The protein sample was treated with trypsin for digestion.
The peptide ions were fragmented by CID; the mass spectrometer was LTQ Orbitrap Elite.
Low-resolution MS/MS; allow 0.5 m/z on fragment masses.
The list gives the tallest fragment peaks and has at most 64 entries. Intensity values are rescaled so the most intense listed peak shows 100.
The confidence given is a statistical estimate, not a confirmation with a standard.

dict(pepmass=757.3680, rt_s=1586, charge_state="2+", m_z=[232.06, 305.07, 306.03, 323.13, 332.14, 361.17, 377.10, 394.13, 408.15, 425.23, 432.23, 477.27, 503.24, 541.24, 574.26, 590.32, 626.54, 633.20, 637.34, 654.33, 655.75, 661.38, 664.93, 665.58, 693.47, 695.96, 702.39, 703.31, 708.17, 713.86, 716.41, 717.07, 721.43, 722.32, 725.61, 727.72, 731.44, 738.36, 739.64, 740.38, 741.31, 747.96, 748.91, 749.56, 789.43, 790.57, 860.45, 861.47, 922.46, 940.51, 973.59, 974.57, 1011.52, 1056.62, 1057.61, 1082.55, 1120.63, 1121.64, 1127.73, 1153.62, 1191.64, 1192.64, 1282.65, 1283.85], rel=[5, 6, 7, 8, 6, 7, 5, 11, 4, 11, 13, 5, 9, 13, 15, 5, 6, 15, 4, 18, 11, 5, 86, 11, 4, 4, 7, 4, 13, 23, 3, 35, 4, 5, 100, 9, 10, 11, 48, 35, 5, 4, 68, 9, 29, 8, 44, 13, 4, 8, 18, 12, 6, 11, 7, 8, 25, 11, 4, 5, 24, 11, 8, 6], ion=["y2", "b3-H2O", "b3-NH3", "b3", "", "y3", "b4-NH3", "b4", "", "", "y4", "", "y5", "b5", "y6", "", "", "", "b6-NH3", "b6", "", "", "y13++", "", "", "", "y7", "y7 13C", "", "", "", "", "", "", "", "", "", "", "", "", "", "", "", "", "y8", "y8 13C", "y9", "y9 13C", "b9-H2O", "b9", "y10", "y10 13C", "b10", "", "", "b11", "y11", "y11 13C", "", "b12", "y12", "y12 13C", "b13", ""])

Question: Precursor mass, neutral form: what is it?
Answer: Taking the proton mass 1.00728 off the m/z and then multiplying by 2 gives 1512.721 Da.

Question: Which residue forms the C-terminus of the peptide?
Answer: Arginine, written R.

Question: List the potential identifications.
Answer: ANHAM(+15.99)IASQAAAEGR (confident)